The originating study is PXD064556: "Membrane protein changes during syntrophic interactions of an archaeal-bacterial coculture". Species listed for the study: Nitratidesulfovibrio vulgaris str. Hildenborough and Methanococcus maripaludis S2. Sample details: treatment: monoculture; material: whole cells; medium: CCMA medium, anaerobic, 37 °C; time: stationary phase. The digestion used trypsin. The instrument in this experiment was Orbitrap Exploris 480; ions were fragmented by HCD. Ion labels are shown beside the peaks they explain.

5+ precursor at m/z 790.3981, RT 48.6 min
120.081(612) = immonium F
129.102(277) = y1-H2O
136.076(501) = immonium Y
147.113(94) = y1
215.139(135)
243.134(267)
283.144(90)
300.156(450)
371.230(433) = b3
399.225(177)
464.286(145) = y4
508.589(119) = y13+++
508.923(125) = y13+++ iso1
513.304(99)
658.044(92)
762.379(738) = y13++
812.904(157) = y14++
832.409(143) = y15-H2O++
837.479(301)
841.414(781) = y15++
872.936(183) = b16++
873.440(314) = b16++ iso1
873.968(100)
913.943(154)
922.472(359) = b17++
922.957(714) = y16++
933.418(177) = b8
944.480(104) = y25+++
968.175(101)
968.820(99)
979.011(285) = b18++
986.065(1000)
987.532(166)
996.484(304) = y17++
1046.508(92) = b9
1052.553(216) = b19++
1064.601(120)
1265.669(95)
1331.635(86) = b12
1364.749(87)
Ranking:
  LKEMNMDALADVLGKDVLFYGTPSFRNDDLDFAVK 0.90
PTMs: none; Formula: C177H275N43O55S2; Mass error: +1.4 ppm; Share of listed intensity explained: 66%; Bonds covered: 14 of 34; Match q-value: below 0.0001; From protein: Replication protein A (rpa, Q6LYF9); Position in protein: 591-625; Order not shown by the fragments: L1-E3, M4-A8, D11-V12, L13-D16, P23-D31, F32-V34
Probably mixed in: IEGVPSLPLVVNAEFESLVKTK (3+), giving b2 243.134, b3 300.156, b4 399.225, y11 1265.669, y12 1364.749